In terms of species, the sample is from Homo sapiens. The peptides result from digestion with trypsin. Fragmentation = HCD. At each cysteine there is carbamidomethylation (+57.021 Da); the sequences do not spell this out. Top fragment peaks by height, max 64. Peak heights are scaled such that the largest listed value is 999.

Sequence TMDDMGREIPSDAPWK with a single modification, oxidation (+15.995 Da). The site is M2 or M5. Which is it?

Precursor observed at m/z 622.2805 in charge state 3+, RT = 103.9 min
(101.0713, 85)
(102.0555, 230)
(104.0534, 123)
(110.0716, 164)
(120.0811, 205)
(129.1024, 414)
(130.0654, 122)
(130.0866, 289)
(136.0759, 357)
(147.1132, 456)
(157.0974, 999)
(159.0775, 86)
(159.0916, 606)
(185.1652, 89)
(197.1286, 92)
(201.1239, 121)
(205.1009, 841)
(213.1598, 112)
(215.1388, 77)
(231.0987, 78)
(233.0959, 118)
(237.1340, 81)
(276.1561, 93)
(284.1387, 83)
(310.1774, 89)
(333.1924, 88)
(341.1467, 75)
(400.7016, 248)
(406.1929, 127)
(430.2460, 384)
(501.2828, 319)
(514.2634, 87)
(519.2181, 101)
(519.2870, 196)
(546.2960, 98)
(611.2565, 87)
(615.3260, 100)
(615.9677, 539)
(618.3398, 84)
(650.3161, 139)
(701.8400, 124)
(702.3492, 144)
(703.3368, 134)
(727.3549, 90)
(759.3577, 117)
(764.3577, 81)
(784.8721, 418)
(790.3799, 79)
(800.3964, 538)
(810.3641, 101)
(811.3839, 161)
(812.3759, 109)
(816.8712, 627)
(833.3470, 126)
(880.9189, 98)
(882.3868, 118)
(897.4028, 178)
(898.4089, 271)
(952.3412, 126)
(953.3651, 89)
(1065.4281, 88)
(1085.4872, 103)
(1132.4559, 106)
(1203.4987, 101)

When tested against b2 at 233.0959, y12(2+) at 701.8400 and y14(2+) at 816.8712, the placement at M5 holds and the placement at M2 does not. It is on M5, making the peptide TMDDM[Oxidation]GREIPSDAPWK.

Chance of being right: 99%
Fragment matches: 102.0555 (imm E); 104.0534 (imm M); 129.1024 (y1-H2O); 130.0866 (y1-NH3); 147.1132 (y1); 159.0916 (imm W); 205.1009 (a2); 233.0959 (b2); 284.1387 (internal-PW); 333.1924 (y2); 400.7016 (y7(2+)); 430.2460 (y3); 501.2828 (y4); 701.8400 (y12(2+)); 703.3368 (y6); 727.3549 (y13-CH4SO(2+)); 759.3577 (y13(2+)); 784.8721 (y14-CH4SO(2+)); 800.3964 (y7); 816.8712 (y14(2+)); 882.3868 (y15(2+)); 1065.4281 (b9)